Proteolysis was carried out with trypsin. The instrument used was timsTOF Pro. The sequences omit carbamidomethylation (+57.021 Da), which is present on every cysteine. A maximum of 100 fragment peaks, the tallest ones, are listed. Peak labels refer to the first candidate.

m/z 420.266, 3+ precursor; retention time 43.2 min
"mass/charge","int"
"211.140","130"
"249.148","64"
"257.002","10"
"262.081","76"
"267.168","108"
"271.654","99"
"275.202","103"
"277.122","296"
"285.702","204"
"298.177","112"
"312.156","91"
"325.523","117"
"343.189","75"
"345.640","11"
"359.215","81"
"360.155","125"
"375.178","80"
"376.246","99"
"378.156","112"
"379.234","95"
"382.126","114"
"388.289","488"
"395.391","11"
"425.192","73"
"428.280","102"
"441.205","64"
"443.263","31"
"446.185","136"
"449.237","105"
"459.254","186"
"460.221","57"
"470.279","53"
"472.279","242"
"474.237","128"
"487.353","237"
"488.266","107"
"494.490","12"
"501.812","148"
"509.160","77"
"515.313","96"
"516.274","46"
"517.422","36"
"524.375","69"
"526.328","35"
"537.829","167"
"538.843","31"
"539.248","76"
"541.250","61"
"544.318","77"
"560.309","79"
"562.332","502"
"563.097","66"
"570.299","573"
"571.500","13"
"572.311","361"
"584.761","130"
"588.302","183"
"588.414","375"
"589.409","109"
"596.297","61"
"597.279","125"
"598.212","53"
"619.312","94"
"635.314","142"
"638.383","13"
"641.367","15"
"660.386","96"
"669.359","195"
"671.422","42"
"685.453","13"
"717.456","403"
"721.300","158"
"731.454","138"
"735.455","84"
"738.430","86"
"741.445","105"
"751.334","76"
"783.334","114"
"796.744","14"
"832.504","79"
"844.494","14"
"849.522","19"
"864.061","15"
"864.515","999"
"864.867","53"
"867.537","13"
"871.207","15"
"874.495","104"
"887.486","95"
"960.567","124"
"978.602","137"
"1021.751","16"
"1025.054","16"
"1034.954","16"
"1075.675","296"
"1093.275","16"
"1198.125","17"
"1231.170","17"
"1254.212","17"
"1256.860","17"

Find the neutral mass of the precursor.
The neutral mass is 1257.776 Da, from (m/z − 1.00728) × 3.

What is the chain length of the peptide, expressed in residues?
Number of residues: 11.

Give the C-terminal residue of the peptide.
That is lysine (K).

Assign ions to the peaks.
m/z 388.289: y3+
m/z 487.353: y4+
m/z 588.414: y5+
m/z 717.456: y6+
m/z 864.515: y7+
m/z 537.829: y9++
m/z 285.702: y5-H2O++
m/z 960.567: y8-NH3+
m/z 588.302: internal PLFET

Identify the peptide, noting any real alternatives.
AIPLFETVLKK - almost certain

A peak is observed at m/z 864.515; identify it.
The ion observed at m/z 864.515 is y7+. It represents the last 7 residues (FETVLKK), charge 1+.

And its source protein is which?
Tetratricopeptide repeat protein (Fjoh_1276, A5FKG7), residues 147 to 157.

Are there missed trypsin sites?
missed=1; after K10.

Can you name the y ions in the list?
y3, y4, y5, y6, y7 and y9.